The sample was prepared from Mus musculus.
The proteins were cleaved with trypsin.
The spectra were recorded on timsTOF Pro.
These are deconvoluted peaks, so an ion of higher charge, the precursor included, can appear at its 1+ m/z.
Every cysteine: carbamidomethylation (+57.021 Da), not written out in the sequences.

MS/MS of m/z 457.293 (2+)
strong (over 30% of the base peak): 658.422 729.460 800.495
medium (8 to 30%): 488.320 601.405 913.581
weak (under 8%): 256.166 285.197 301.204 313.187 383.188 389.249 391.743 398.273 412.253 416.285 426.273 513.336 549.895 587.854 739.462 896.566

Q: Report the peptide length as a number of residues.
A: Residue count: 8.

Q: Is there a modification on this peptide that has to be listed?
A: Yes, it bears hydroxyisobutyrylation on K7.

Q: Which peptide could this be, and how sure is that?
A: IAAGLVK[hydroxyisobutyryl]R
Confidence: 0.90

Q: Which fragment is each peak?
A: 389.249 -> y2, 488.320 -> y3, 601.405 -> y4, 301.204 -> y4^2, 658.422 -> y5, 729.460 -> y6, 800.495 -> y7, 256.166 -> b3, 313.187 -> b4, 426.273 -> b5, 739.462 -> b7, 398.273 -> a5, 913.581 -> parent

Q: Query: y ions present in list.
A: y2, y3, y4, y5, y6 and y7.

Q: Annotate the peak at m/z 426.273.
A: m/z 426.273 is due to b5, that is, the first 5 residues (IAAGL), charge 1+.